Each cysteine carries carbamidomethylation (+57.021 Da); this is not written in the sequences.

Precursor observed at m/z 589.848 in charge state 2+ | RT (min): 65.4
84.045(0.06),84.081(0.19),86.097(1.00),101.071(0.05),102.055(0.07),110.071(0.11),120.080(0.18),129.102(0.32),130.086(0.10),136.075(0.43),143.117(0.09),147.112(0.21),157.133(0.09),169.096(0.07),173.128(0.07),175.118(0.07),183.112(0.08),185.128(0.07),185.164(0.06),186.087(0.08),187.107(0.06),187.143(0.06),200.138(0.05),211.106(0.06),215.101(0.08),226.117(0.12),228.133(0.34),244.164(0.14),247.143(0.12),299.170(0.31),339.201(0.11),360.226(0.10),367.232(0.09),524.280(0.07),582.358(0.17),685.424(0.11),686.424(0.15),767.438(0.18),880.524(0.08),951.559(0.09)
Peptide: INAIANPQLPK (moderate, 80%); alternatively INALANPQLPK (very low, 15%)
Precursor neutral mass: 1177.681 Da
Marked peaks, taking the likeliest candidate: imm(L/I) at 86.097, b(2)+ at 228.133, y(1)-H2O+ at 129.102, b(3)+ at 299.170, y(1)+ at 147.112, imm(K-NH3) at 84.081, y(7)+ at 767.438, y(5)+ at 582.358, y(2)+ at 244.164, int(PQ) at 226.117, int(PQL) at 339.201, y(1)-NH3+ at 130.086, y(9)+ at 951.559, int(AI-CO) at 157.133, int(NA) at 186.087, y(8)+ at 880.524, int(AI) at 185.128, imm(Q-NH3) at 84.045, b(2)-NH3+ at 211.106, a(2)+ at 200.138, imm(Q) at 101.071

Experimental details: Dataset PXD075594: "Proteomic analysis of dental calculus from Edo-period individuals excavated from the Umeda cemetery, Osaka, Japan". Calculus (<10 mg) decalcified with EDTA (Tryps-IN protocol); EDTA supernatant and washed pellet fractions digested with trypsin and Lys-C, C18 StageTip cleanup; LC-MS/MS on Orbitrap Q Exactive Plus. Sample conditions: organism: Homo sapiens; material: dental calculus (archaeological). The digesting enzyme was trypsin. Fragmentation: HCD; instrument: Q Exactive Plus.